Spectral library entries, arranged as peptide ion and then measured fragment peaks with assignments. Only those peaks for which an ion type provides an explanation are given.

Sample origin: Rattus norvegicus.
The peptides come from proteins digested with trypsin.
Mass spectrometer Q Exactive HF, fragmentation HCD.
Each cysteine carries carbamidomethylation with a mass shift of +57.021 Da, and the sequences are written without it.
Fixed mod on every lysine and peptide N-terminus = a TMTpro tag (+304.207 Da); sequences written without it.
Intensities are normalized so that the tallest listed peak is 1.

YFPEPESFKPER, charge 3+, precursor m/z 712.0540
(1519.807 0.34) (y10)
(1293.712 0.38) (y8)
(1067.607 0.15) (y6)
(893.506 0.11) (int(PESFK))
(841.441 0.24) (b4)
(813.445 0.08) (a4)
(760.410 0.13) (y10^2)
(667.409 0.09) (int(SFK))
(647.360 0.33) (y8^2)
(615.346 0.66) (b2)
(587.351 0.23) (a2)
(534.311 0.10) (y6^2)
(468.278 1.00) (b1)
(440.283 0.41) (a1)
(401.214 0.34) (y3)
(384.187 0.15) (y3-17)
(305.214 0.63) (tag ion)
(245.128 0.07) (int(FP))
(227.102 0.41) (int(PE))
(199.108 0.23) (int(PE-28))
(175.119 0.65) (y1)
(158.092 0.10) (y1-17)
(136.076 0.40) (imm(Y))
(120.081 0.43) (imm(F))
Match confidence: confident, 99%

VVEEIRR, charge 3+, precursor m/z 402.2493
(801.458 0.09) (y6)
(784.430 0.21) (y6-17)
(702.388 0.05) (y5)
(685.362 0.12) (y5-17)
(632.394 0.06) (b3)
(556.320 0.11) (y4-17)
(528.277 0.05) (int(EEIR))
(503.351 0.12) (b2)
(444.304 0.05) (y3)
(427.277 0.09) (y3-17)
(404.282 0.43) (b1)
(376.288 0.16) (a1)
(358.160 0.09) (int(VEE))
(314.193 0.10) (y2-17)
(305.214 0.27) (tag ion)
(287.177 0.07) (y4^2)
(259.092 0.05) (int(EE))
(229.118 0.08) (int(VE))
(222.656 0.29) (y3^2)
(201.123 0.06) (int(VE-28))
(175.119 1.00) (y1)
(158.092 0.13) (y1-17)
(157.108 0.07) (y1-18)
Match confidence: confident, 99%